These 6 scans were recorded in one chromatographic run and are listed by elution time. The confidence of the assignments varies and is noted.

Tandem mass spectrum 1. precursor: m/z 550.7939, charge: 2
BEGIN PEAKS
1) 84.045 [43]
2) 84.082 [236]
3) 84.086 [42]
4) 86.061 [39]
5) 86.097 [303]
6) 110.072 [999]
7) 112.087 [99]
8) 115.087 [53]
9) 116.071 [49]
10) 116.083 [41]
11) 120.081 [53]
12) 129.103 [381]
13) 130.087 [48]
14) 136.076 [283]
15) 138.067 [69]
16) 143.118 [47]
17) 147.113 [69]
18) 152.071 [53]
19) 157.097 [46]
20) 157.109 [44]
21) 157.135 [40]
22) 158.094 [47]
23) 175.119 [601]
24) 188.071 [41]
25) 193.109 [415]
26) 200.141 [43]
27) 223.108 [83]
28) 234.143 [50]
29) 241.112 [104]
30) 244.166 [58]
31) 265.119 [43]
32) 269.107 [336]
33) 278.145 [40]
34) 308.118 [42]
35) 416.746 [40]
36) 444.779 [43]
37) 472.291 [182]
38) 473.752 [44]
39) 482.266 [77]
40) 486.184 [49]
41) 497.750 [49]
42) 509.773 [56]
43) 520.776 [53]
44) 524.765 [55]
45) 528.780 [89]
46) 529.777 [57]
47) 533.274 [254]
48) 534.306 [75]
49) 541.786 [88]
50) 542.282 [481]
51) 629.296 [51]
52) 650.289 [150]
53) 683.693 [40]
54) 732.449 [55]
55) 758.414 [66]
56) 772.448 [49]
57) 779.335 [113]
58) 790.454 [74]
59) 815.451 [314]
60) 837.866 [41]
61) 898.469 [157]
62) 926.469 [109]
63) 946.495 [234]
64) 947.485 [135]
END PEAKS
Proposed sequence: HMGFRPTVR
Posterior probability: 60%
Observed mass: 1099.573 Da
Fragment assignments:
110.072	imm. H
112.087	imm. R-NH3
120.081	imm. F
157.109	y1-H2O
158.094	y1-NH3
175.119	y1
241.112	a2
269.107	b2
308.118	b3-H2O
416.746	y7²⁺
472.291	y4
473.752	y8-NH3²⁺
482.266	y8²⁺
541.786	p-H2O²⁺
542.282	p-NH3²⁺
629.296	b5
815.451	y7-NH3
898.469	a8
926.469	b8
946.495	y8-NH3

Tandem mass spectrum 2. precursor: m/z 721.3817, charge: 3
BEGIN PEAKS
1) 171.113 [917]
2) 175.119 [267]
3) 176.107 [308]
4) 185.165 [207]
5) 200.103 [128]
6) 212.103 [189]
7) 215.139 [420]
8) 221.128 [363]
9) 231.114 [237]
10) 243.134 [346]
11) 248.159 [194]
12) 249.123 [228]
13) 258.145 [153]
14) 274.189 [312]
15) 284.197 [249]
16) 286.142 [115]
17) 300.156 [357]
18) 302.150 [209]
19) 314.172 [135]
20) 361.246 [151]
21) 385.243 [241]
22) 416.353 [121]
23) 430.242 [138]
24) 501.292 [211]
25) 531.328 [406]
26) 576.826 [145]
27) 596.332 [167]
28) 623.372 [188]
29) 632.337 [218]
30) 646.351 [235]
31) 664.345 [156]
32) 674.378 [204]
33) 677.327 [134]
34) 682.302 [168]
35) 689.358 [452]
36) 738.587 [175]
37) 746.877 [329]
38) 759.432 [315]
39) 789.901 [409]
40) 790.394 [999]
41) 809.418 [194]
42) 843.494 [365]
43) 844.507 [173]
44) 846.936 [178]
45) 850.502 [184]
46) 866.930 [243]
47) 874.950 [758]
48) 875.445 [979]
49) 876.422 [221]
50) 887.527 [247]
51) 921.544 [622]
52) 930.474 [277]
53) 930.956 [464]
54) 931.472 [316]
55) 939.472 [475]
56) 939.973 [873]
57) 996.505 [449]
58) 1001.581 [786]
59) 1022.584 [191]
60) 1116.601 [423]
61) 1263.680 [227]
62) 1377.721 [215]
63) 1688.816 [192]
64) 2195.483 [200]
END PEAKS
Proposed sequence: unassigned
Observed mass: 2161.123 Da

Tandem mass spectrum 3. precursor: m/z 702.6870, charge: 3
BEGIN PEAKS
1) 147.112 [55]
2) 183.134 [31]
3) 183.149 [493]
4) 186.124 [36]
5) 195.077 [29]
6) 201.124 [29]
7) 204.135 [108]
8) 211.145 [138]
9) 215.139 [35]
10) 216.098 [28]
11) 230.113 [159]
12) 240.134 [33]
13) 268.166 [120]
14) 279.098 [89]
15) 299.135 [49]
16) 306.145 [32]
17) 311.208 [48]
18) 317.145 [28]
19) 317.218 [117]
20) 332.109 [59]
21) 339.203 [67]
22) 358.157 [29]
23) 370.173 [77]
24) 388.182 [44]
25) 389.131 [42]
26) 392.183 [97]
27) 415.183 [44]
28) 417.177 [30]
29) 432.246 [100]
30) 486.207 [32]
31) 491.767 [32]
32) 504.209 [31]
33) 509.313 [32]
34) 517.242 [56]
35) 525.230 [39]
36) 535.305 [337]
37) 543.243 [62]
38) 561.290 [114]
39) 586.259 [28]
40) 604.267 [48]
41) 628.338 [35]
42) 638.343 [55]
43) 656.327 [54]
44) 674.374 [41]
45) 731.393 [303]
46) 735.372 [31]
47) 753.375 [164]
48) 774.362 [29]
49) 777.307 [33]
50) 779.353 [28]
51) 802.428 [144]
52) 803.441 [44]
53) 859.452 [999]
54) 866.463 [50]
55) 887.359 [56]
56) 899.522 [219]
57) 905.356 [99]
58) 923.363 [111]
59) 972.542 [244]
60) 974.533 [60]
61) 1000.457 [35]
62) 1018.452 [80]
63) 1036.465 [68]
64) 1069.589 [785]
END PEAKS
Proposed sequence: unknown
Observed mass: 2105.039 Da

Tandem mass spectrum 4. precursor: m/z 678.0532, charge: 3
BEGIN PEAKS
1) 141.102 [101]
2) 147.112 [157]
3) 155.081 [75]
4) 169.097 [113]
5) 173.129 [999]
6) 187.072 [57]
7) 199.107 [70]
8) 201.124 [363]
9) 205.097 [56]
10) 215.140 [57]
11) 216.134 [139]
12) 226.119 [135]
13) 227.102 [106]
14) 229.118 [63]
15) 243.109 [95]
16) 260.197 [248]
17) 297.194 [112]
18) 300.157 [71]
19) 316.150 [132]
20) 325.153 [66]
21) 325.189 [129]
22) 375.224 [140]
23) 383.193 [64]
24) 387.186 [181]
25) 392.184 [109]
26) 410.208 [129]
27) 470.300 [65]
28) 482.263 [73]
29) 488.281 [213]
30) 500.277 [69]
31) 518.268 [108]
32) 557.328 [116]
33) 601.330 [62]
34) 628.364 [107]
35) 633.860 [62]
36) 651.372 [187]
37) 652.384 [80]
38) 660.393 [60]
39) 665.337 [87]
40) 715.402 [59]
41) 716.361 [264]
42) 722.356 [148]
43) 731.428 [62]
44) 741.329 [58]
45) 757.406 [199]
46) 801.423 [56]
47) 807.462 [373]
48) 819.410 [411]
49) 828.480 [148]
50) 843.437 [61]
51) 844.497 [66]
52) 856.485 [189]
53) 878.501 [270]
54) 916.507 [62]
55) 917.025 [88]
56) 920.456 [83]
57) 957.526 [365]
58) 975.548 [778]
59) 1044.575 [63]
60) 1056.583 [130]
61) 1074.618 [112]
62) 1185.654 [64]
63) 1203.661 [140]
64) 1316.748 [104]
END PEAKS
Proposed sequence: unassigned
Observed mass: 2031.138 Da

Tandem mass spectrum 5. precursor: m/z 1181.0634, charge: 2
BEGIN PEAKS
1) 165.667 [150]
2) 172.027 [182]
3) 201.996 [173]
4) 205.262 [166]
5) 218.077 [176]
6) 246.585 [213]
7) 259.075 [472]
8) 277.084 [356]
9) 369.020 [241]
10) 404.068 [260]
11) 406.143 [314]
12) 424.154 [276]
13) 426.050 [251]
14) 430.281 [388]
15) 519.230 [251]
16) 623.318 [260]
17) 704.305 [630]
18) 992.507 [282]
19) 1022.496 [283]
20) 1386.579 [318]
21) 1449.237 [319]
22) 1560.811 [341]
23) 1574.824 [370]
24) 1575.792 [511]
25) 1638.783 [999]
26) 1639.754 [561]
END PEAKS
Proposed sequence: unassigned
Observed mass: 2360.112 Da

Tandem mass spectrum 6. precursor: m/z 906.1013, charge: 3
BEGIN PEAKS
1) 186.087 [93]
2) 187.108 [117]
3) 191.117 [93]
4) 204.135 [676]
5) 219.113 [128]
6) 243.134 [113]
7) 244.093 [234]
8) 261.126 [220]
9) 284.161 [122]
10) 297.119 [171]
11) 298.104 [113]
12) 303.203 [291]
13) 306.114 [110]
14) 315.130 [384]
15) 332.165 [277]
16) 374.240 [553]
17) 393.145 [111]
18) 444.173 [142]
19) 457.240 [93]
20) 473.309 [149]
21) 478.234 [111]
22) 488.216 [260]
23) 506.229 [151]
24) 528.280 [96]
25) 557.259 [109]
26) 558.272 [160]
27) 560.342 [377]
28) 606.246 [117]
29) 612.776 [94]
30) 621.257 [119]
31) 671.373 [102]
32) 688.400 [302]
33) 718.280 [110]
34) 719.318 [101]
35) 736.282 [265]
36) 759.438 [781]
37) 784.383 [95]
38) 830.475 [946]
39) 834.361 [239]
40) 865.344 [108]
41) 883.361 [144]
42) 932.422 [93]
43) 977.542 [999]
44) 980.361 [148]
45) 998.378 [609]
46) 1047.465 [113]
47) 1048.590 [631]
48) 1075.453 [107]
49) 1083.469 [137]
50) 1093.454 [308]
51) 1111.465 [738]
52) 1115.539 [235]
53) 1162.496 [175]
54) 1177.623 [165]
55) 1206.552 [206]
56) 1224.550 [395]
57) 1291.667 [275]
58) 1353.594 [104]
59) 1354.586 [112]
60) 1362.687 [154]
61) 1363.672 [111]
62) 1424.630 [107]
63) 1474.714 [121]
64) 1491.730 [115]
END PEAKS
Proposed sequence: not identified
Observed mass: 2715.282 Da

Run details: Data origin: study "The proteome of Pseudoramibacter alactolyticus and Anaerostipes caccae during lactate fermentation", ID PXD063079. Species in the dataset: Anaerostipes caccae and Pseudoramibacter alactolyticus. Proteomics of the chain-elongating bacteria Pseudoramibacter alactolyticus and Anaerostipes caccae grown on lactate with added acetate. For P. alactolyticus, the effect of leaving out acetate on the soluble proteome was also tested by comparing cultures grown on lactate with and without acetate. The sample: material: cells; time: mid-exponential phase. Protein cleavage by trypsin. Setup: Q Exactive, HCD.